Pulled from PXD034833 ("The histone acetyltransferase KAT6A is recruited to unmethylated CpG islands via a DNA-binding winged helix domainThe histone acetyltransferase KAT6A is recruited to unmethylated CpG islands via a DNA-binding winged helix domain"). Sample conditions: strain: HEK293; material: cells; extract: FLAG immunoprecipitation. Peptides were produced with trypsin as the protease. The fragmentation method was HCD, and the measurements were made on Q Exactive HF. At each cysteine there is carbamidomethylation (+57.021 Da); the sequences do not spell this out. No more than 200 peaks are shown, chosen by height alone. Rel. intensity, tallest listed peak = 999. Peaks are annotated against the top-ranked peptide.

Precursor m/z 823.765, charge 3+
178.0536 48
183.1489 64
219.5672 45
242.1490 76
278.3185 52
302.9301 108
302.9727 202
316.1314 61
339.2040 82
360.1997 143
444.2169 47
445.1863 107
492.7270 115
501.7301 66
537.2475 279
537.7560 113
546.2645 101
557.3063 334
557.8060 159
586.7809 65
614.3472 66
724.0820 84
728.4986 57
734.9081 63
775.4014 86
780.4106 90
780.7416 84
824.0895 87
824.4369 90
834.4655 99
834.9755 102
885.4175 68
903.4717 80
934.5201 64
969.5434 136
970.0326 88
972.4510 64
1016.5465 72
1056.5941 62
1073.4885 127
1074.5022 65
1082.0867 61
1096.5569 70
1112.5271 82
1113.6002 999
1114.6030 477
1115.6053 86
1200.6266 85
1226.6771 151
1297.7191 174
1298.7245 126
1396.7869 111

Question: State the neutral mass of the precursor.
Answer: The expression (m/z − 1.00728) × 3 evaluates to 2468.273 Da.

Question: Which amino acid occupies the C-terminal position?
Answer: That is arginine (R).

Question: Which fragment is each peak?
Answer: 360.1997 y3 +ANR, 546.2645 y5 +AD, 775.4014 y7 +TK, 903.4717 y8 +Q, 1016.5465 y9 +L, 1113.6002 y10 +P, 557.3063 y10(2+), 1226.6771 y11 +L, 1297.7191 y12 +A, 1396.7869 y13 +V, 834.4655 y16(2+) +SLA, 969.5434 y19(2+) +AAQ, 316.1314 b3 +MPS, 1073.4885 b11, 1096.5569 y10-NH3, 242.1490 int(LQ), 339.2040 int(PLQ), 557.8060 y10(2+) M+1, 1114.6030 y10 M+1, 1115.6053 y10 M+2, 1298.7245 y12 M+1

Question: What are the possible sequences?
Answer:
#1 MPSESAAQSLAVALPLQTKADANR, very strong, 99%

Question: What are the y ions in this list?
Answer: y3, y5, y7, y8, y9, y10, y11, y12, y13, y16 and y19.

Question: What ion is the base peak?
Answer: m/z 1113.6002 is due to y10, that is, the last 10 residues (PLQTKADANR), charge 1+.

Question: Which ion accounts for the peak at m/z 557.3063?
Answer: m/z 557.3063 is identified as y10(2+), representing the last 10 residues (PLQTKADANR), charge 2+.